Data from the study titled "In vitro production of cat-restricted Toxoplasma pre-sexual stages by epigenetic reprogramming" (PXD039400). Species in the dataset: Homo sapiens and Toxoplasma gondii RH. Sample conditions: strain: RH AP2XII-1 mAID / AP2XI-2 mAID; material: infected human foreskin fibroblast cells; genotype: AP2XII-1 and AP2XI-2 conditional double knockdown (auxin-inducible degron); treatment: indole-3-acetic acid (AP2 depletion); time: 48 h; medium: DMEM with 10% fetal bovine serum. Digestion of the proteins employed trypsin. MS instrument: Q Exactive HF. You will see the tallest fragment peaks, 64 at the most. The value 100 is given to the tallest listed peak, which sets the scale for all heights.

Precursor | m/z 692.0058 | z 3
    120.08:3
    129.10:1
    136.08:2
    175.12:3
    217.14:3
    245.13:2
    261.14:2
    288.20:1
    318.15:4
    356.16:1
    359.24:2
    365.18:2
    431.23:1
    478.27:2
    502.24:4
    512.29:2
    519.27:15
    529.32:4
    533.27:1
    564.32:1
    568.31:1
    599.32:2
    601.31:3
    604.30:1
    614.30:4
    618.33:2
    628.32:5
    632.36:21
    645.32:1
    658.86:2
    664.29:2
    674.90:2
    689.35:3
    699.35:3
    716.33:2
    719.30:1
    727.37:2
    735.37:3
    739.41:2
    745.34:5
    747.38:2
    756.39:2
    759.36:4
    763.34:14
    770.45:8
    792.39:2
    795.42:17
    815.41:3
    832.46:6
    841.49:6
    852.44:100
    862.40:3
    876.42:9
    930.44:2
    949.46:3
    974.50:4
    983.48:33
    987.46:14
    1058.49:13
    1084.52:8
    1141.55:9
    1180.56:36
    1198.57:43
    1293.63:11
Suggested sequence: VAM[Oxidation]IGSGMIGGTMGYLC[Carbamidomethyl]ALR, confident
Modified residues: oxidation on M3 and carbamidomethylation on C17; Precursor error: +3.7 ppm; Matched intensity: 71%; Backbone bonds with an ion: 13 of 19; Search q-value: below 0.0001; Residues whose order the peaks leave open: V1-M3, G5-M8, G11-T12
Assignments: imm Y (136.08); y_1 (175.12); int. MI-CO (217.14); int. MI (245.13); y_2 (288.20); b_3 (318.15); y_3 (359.24); b_4 (431.23); y_4-NH3 (502.24); y_4 (519.27); b_7-CH4SO (568.31); b_7-H2O (614.30); y_5 (632.36); b_8-CH4SO (699.35); b_8-H2O (745.34); b_8 (763.34); y_6 (795.42); y_7 (852.44); y_8 (983.48); y_10 (1141.55); y_11-H2O (1180.56); y_11 (1198.57); y_12-H2O (1293.63)